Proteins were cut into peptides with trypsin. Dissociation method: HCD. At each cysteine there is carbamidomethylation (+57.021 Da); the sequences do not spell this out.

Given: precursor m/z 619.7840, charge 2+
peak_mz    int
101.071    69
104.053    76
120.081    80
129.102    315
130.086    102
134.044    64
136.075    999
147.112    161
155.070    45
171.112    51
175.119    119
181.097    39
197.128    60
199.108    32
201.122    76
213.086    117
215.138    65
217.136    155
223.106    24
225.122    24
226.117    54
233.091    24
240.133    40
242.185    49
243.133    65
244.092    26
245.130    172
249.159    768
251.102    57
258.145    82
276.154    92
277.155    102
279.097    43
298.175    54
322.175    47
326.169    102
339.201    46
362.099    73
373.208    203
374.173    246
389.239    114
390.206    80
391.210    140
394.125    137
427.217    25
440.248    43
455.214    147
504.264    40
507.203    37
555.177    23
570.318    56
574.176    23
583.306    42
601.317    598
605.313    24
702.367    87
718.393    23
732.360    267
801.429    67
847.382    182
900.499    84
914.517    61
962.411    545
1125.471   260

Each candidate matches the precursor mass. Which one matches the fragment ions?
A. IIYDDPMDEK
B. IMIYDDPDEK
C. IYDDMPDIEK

Candidate C. Totals of matched b and y ions: 3 for A, 4 for B and 11 for C.

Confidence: 99%
Labelled peaks: imm Y (136.08), a2 (249.16), y5 (601.32), y8 (962.41), y1-18 (129.10), y6 (732.36), y9 (1125.47), b3-18 (374.17), y7 (847.38), y1 (147.11), int PDIE (455.21), int YDD (394.13), int PD (213.09), y3 (389.24), y1-17 (130.09), b2 (277.16), int PDI (326.17), y2 (276.15), y2-18 (258.15), imm M (104.05), int DDM (362.10), int IE (243.13), int IE-28 (215.14), int YD-28 (251.10), int YD (279.10), y5-18 (583.31), y4 (504.26), b4 (507.20), int IE-18 (225.12)